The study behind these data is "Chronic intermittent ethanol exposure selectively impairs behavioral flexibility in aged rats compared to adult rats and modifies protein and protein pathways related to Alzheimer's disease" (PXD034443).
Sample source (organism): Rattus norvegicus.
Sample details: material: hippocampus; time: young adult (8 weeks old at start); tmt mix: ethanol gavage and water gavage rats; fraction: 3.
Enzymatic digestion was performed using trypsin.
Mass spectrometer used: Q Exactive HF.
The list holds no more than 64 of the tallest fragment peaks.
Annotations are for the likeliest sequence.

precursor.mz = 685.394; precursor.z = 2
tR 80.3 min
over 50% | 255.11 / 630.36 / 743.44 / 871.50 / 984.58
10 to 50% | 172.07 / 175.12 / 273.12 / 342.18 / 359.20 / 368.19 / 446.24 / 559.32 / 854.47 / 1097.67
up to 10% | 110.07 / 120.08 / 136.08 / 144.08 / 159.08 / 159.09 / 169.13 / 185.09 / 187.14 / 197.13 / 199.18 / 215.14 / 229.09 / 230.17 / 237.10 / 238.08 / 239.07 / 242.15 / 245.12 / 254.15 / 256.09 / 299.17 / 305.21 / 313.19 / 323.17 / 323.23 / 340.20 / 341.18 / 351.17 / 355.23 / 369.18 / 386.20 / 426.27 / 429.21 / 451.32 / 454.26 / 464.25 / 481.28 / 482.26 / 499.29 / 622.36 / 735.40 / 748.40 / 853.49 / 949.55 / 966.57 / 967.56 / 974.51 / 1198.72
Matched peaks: 175.12 y1 +R, 359.20 y3 +PS, 446.24 y4 +S, 559.32 y5 +I, 630.36 y6 +A, 743.44 y7 +L, 871.50 y8 +Q, 984.58 y9 +L, 1097.67 y10 +I, 1198.72 y11 +T, 172.07 b2 +NG, 273.12 b3 +T, 386.20 b4 +I, 499.29 b5 +L, 342.18 y3-NH3, 429.21 y4-NH3, 853.49 y8-H2O, 854.47 y8-NH3, 966.57 y9-H2O, 967.56 y9-NH3, 255.11 b3-H2O, 256.09 b3-NH3, 368.19 b4-H2O, 369.18 b4-NH3, 481.28 b5-H2O, 482.26 b5-NH3, 144.08 a2, 245.12 a3, 159.08 internal GT, 185.09 internal SP, 187.14 internal TI-CO, 197.13 internal TI-H2O, 215.14 internal TI, 242.15 internal LQ, 313.19 internal QLA, 355.23 internal ILQ, 426.27 internal LQLA
First choice: NGTILQLAISPSR
Confidence: very strong
Modifications: none
Share of listed intensity explained: 87%
Bond coverage: 10 of 12
From protein: Engulfment and cell motility 2 (Elmo2, A0A8I6G6K9)
Protein positions: 85-97
Measured neutral mass: 1368.773 Da
Order not fixed by the main ion series: N1-G2, P11-S12